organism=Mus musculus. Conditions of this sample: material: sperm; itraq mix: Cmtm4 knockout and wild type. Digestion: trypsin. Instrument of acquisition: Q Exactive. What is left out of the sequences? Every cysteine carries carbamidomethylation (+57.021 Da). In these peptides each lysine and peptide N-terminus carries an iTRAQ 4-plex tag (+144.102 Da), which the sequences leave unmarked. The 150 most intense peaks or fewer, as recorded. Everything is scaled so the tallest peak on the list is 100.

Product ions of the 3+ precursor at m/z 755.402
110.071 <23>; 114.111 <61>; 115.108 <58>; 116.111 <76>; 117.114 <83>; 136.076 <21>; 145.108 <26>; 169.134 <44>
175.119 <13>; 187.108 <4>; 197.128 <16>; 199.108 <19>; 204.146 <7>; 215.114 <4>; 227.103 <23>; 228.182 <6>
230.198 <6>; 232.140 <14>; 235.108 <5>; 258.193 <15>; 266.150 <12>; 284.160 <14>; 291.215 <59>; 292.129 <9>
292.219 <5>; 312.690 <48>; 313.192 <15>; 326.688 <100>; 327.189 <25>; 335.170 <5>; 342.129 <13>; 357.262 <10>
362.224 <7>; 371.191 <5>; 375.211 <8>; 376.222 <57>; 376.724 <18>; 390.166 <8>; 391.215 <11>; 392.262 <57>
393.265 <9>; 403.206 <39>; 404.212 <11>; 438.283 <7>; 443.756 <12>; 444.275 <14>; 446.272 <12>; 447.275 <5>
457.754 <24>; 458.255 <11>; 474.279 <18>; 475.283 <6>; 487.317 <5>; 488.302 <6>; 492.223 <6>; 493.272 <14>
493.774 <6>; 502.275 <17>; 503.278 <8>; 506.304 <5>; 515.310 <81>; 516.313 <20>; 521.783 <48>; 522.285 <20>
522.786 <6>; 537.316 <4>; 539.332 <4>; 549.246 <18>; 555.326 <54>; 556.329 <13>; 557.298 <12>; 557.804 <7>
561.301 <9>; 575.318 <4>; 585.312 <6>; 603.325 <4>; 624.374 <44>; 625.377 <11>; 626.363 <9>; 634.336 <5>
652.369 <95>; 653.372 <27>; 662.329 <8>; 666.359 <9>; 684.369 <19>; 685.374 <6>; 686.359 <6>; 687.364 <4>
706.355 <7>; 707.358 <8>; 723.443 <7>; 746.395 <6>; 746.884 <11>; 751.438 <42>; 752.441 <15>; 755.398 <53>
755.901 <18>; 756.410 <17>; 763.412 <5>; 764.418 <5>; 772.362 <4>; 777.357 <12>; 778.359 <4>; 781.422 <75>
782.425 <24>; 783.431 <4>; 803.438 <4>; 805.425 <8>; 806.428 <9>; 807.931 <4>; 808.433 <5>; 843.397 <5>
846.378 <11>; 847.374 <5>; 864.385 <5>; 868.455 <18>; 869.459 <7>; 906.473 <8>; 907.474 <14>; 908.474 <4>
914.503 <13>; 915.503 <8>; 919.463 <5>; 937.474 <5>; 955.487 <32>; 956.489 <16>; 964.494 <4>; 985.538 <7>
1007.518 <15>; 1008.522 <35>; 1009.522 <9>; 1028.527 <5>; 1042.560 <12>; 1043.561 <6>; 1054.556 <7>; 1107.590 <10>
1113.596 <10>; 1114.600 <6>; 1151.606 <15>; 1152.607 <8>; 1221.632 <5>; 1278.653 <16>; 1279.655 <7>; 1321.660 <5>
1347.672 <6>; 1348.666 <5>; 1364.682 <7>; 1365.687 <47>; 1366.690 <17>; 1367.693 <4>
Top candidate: LWAHVYAGAPVSSPEYTK
P(correct): 0.99
Elemental formula: C101[13C]6H158N24[15N]2O28 | Share of listed intensity explained: 68% | Bond coverage: 17 of 17 | Protein's organism: Mus musculus | Residues the ladder does not order: none
Fragment ions: 110.071: Imm-H | 114.111: reporter | 115.108: reporter | 116.111: reporter | 117.114: reporter | 136.076: Imm-Y | 145.108: tag ion | 169.134: internal PV-CO | 187.108: internal VS | 197.128: internal PV | 199.108: internal PE-CO | 227.103: internal PE | 230.198: a1 | 235.108: internal YA | 258.193: b1 | 266.150: internal PVS-H2O | 284.160: internal PVS | 291.215: y1 | 292.129: internal YAG | 292.219: y1 M+1 | 326.688: b4++ | 327.189: b4++ M+1 | 371.191: internal PVSS | 376.222: b5++ | 376.724: b5++ M+1 | 390.166: internal PEY | 391.215: y5++ | 392.262: y2 | 393.265: y2 M+1 | 444.275: b2 | 457.754: b6++ | 458.255: b6++ M+1 | 487.317: a3 | 493.272: b7++ | 493.774: b7++ M+1 | 515.310: b3 | 516.313: b3 M+1 | 521.783: b8++ | 522.285: b8++ M+1 | 522.786: b8++ M+2 | 537.316: y3-H2O | 555.326: y3 | 556.329: y3 M+1 | 557.298: b9++ | 557.804: b9++ M+1 | 624.374: a4 | 625.377: a4 M+1 | 652.369: b4 | 653.372: b4 M+1 | 666.359: y4-H2O | 684.369: y4 | 685.374: y4 M+1 | 723.443: a5 | 751.438: b5 | 752.441: b5 M+1 | 763.412: y5-H2O | 781.422: y5 | 782.425: y5 M+1 | 783.431: y5 M+2 | 868.455: y6 | 869.459: y6 M+1 | 914.503: b6 | 915.503: b6 M+1 | 937.474: y7-H2O | 955.487: y7 | 956.489: y7 M+1 | 985.538: b7 | 1042.560: b8 | 1043.561: b8 M+1 | 1054.556: y8 | 1113.596: b9 | 1114.600: b9 M+1 | 1151.606: y9 | 1152.607: y9 M+1